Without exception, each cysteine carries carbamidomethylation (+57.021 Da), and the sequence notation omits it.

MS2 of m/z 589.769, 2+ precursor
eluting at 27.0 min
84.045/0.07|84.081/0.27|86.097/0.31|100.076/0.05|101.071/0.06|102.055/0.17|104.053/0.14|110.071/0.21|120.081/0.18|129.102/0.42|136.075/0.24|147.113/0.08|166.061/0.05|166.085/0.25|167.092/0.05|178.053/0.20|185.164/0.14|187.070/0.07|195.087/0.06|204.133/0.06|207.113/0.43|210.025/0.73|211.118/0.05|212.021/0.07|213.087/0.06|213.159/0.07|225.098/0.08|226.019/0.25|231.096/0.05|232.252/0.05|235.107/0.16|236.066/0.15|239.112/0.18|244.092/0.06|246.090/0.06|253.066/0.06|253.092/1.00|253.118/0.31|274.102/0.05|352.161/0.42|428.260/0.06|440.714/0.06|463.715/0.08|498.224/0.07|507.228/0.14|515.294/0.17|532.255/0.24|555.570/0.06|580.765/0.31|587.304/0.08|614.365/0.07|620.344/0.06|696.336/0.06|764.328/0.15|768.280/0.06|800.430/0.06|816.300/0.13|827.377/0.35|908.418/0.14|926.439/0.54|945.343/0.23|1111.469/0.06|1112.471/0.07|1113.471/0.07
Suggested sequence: DHVSKETESF 0.99
Bonds covered: 6 of 9
From protein: Zinc finger protein 620 (ZNF620, Q6ZNG0)
Position in protein: 103-112
Protein's organism: Homo sapiens
Precursor neutral mass: 1177.523 Da
Stretches of unproven order: S4-E6, T7-E8
Fragment annotation:
84.045,E-H2O immonium
84.081,K-NH3 immonium
102.055,E immonium
110.071,H immonium
120.081,F immonium
166.085,y1
213.087,internal ET-H2O
225.098,a2
231.096,internal ET
235.107,y2-H2O
253.092,b2
253.118,y2
352.161,b3
463.715,b8²⁺
498.224,b9-H2O²⁺
507.228,b9²⁺
532.255,y9²⁺
580.765,parent-H2O²⁺
696.336,b6
827.377,y7
908.418,b8-H2O

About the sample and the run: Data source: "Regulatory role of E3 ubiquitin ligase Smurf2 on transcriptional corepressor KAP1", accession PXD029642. The sample material stems from Homo sapiens. The study asks how the E3 ubiquitin ligase SMURF2 binds, ubiquitinates and regulates the transcriptional corepressor KAP1. FLAG-KAP1 was co-expressed in HEK293T cells with wild-type SMURF2, catalytically inactive SMURF2 (CG) or an empty MYC vector. FLAG-KAP1 complexes were immunoprecipitated and analysed by mass spectrometry to define the KAP1 interactome and its ubiquitination. Experimental condition: strain: HEK293T; material: cells; genotype: FLAG-KAP1 overexpression. The proteins had been digested by trypsin. Mass spectrometer: Q Exactive. Fragmentation method: HCD.